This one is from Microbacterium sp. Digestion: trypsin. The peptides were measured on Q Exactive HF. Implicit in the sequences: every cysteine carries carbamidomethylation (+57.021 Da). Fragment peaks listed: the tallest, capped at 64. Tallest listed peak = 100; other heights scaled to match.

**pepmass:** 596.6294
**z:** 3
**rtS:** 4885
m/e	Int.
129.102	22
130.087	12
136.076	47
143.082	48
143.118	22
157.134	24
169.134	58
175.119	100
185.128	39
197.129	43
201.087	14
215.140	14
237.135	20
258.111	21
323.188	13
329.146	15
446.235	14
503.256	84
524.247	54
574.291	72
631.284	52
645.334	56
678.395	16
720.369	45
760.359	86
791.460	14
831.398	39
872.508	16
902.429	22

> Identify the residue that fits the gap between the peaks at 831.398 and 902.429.
The distance between the peaks is 71.031, which fits the residue mass of alanine (A), 71.037.

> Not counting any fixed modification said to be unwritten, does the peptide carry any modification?
No modifications to list.

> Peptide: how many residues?
19 residues.

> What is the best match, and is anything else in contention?
* TCALNALAAAADAAGGVDR, confident, 99%

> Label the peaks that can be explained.
- 175.12: y1
- 760.36: y8
- 503.26: y5
- 574.29: y6
- 645.33: y7
- 631.28: b6
- 143.08: internal AA
- 831.40: y9
- 185.13: internal AL
- 157.13: internal AL-CO
- 902.43: y10
- 329.15: internal AAAD
- 446.24: y4